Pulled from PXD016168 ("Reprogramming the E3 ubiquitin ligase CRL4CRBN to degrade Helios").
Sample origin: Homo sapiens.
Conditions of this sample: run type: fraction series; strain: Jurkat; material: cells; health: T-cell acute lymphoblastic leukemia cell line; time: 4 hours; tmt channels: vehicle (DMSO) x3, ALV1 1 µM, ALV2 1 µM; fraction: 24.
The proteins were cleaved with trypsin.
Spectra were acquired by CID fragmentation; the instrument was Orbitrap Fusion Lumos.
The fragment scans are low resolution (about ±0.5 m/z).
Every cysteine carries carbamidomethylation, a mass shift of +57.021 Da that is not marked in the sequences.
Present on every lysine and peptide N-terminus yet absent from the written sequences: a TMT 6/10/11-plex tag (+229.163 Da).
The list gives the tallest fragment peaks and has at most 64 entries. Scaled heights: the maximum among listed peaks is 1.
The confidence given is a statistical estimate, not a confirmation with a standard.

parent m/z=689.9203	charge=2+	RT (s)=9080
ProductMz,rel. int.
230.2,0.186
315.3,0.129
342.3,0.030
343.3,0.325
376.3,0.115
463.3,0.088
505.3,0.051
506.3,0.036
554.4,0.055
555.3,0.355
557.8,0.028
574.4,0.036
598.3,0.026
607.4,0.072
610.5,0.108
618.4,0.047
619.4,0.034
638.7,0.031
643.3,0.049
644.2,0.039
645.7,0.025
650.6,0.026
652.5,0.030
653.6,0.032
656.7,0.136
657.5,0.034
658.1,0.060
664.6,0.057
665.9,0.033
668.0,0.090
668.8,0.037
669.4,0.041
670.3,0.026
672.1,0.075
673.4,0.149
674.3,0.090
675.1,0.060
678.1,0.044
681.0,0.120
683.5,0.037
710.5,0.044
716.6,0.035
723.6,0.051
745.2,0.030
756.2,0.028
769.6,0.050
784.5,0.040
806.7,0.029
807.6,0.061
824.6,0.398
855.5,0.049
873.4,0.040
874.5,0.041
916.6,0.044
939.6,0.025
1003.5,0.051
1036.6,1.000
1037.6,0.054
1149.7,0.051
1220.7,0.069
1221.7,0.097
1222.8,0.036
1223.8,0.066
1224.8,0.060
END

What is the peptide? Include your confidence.
LPDTLFSK
Estimated probability: 99%

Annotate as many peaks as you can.
a1 (315.3), b1 (343.3), y1 (376.3), y2 (463.3), b3 (555.3), y3 (610.5), parent-H2O++ (681.0), y4 (723.6), b5 (769.6), y5-NH3 (807.6), y5 (824.6), b6 (916.6), y6 (939.6), b7 (1003.5), y7 (1036.6), y7 13C (1037.6)

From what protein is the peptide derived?
PH domain leucine-rich repeat-containing protein phosphatase 2 (PHLPP2, Q6ZVD8), residues 585 to 592.

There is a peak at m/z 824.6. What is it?
That's y5 at m/z 824.6, in other words the last 5 residues (TLFSK), charge 1+.

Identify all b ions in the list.
b1, b3, b5, b6 and b7.